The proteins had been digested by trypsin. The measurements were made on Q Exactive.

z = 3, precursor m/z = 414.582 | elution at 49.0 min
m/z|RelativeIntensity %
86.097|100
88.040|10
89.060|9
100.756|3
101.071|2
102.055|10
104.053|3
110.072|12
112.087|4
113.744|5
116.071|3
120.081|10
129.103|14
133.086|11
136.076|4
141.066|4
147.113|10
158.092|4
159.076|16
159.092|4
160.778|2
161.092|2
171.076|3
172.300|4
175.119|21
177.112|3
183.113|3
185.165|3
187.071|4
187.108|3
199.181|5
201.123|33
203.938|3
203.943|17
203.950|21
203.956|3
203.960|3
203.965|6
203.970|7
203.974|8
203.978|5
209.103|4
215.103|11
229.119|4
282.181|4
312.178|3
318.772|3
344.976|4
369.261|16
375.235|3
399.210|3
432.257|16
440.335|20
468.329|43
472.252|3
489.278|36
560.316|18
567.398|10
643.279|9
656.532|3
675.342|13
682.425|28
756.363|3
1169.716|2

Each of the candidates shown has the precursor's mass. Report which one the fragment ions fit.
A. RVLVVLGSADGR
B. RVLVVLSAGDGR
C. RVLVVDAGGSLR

C fits best. Counting the matched b and y ions gives 5 for A, 5 for B and 10 for C.

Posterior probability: 99%
Fragment matches: 175.12 y1, 375.24 y3, 432.26 y4, 489.28 y5, 560.32 y6, 675.34 y7, 369.26 b3, 468.33 b4, 567.40 b5, 682.43 b6, 158.09 y1-17, 472.25 y5-17, 120.08 b2-17^2+, 440.34 a4, 159.08 int. DA-28, 183.11 int. SL-18, 187.07 int. DA, 187.11 int. VD-28, 201.12 int. SL, 215.10 int. VD, 86.10 immonium L/I, 88.04 immonium D, 112.09 immonium R-17